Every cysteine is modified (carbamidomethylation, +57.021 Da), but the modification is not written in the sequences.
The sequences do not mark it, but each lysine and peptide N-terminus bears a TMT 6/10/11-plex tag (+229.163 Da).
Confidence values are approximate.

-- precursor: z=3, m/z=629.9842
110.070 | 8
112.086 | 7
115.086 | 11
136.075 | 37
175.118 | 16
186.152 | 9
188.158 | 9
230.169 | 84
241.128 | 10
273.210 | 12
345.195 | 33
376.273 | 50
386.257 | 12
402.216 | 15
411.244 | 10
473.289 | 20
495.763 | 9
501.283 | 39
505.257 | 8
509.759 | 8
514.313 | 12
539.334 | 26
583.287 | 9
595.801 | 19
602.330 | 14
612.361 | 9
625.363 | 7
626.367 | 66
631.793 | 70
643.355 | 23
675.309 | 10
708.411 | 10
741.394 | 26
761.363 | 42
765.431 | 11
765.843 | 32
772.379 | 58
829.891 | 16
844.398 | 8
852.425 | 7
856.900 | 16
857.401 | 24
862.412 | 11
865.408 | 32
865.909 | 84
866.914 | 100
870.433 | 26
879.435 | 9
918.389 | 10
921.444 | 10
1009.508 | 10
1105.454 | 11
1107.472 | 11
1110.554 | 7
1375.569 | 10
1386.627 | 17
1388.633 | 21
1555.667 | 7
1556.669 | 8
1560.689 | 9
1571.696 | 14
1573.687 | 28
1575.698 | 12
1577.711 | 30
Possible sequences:
1. DGVEMTREDSYK (0.99)
Elemental formula: C74[13C]8H132N18[15N]2O28S; Intensity explained: 48%; Cleavages seen: 10 of 11
Fragment assignments:
376.273 y1 +K
539.334 y2 +Y
626.367 y3 +S
741.394 y4 +D
870.433 y5 +E
772.379 y11++
345.195 b1 +D
402.216 b2 +G
501.283 b3 +V
761.363 b5 +EM
862.412 b6 +T
509.759 b7++ +R
631.793 b9++ +ED
675.309 b10++ +S
852.425 y5-H2O
1009.508 y6-NH3
505.257 y6-NH3++
1110.554 y7-NH3
844.398 b6-H2O
473.289 a3
112.086 immonium R-NH3
136.075 immonium Y
230.169 cleaved tag

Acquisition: For digestion, trypsin was used. Ions fragmented via HCD.